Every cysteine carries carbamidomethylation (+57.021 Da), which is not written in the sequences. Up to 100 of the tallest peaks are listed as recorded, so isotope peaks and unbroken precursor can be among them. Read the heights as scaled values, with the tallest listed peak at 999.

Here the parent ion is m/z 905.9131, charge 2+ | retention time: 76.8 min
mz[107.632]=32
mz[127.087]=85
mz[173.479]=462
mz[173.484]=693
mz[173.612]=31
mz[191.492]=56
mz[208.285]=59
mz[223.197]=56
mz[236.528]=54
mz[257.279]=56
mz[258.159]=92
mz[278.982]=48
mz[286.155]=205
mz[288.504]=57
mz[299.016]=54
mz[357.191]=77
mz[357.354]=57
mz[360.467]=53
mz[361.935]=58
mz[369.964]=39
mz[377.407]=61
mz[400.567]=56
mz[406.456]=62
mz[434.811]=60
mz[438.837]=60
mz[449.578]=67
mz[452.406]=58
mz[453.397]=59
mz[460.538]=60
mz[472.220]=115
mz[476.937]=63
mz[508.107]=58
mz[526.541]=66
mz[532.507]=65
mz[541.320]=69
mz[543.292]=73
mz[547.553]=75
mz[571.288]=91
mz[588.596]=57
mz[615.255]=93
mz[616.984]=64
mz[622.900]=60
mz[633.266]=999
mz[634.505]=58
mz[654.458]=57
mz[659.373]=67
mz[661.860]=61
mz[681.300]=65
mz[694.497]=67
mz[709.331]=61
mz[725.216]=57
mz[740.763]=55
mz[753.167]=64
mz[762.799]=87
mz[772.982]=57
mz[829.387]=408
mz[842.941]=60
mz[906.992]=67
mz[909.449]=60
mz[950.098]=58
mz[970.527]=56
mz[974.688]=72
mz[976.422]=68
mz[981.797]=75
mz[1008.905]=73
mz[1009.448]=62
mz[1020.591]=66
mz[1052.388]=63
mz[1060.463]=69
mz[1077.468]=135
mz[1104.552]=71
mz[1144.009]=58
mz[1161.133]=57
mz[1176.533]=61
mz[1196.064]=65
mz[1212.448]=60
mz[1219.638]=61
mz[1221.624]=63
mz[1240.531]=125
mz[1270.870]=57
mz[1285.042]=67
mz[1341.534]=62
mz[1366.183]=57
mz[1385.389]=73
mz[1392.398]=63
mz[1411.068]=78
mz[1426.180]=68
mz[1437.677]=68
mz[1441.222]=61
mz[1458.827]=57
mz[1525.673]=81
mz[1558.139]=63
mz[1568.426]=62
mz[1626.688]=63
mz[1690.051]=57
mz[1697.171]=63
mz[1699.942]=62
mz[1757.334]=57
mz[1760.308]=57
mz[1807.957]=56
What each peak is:
ion	m/z
a2	258.159
b2	286.155
b3	357.191
b4	472.220
a5	543.292
b5	571.288
y6-H2O	615.255
y6	633.266
y8	829.387
y9	976.422
y10	1077.468
y11-CH4SO	1176.533
y11	1240.531
y14	1525.673
Assignment: VWADVYTM[+15.9949]PVPGCDGK
How sure: 0.99
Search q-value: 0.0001
From protein: Aconitase/3-isopropylmalate dehydratase large subunit alpha/beta/alpha domain-containing protein (CHLRE_01g004500v5, A8JG03)
Residues whose order the peaks leave open: V1-W2, P9-V10, P11-K16

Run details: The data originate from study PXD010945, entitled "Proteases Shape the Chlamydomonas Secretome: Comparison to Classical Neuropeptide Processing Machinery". The sample derives from Chlamydomonas reinhardtii. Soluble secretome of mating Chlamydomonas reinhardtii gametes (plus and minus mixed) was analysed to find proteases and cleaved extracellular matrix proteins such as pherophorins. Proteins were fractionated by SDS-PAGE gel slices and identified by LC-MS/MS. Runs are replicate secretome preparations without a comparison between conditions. Experimental condition: material: soluble secretome of mating gametes; extract: SDS-PAGE gel slice, tryptic digest. Proteins were subjected to digestion with trypsin. The measurements used Orbitrap Fusion as the mass spectrometer and HCD for fragmentation.